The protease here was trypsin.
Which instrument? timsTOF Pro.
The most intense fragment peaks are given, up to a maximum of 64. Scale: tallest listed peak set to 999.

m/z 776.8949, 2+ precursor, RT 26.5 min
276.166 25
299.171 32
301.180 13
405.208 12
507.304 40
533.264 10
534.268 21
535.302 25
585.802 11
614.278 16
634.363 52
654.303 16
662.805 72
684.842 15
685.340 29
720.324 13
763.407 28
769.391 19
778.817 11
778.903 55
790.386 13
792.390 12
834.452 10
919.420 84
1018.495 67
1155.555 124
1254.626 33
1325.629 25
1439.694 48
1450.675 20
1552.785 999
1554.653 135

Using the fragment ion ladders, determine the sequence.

The 2+ precursor ion, m/z 776.8949, has neutral mass 1551.775 Da.

y series (read from the C-terminus; start 19.018, water plus a proton):
y2 276.166: +257.148 = a mass that would fit E + K, or R + T
y3 405.208: +129.042 = E
y4 533.264: +128.056 = Q
y6 790.386: +257.122 = a mass that would fit A + W, or E + K
y7 919.420: +129.034 = E
y8 1018.495: +99.075 = V
y9 1155.555: +137.060 = H
y10 1254.626: +99.071 = V
y12 1439.694: +185.068 = a mass that would fit A + N, or G + Q
Last y ion to whole peptide (MH+): 113.09 = L/I

b ions in order from the N-terminus, measured from a proton (1.007):
b? 299.171: +298.164 = unidentified residues
b? 535.302: +236.131 = a mass that would fit H + V
b? 634.363: +99.061 = V
b? 763.407: +129.044 = E
b? 834.452: +71.045 = A

The complement of y 533.264 lies 186.07 from b 834.452: W

Sequence with mass gaps: L[185.068 Da]VHVEAWQE[257.148 Da]. Leu and Ile weigh the same, so both are written L.

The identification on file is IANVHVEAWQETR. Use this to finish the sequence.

185.068 = AN (calculated 185.080)
257.148 = TR (calculated 257.149)
Total: 1551.779 Da calculated, 1551.775 Da from the precursor.

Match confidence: confident
Fragment assignments:
276.166	y2
299.171	b3
405.208	y3
507.304	a5
533.264	y4
535.302	b5
634.363	b6
684.842	y11++
763.407	b7
790.386	y6
834.452	b8
919.420	y7
1018.495	y8
1155.555	y9
1254.626	y10
1439.694	y12
1552.785	prec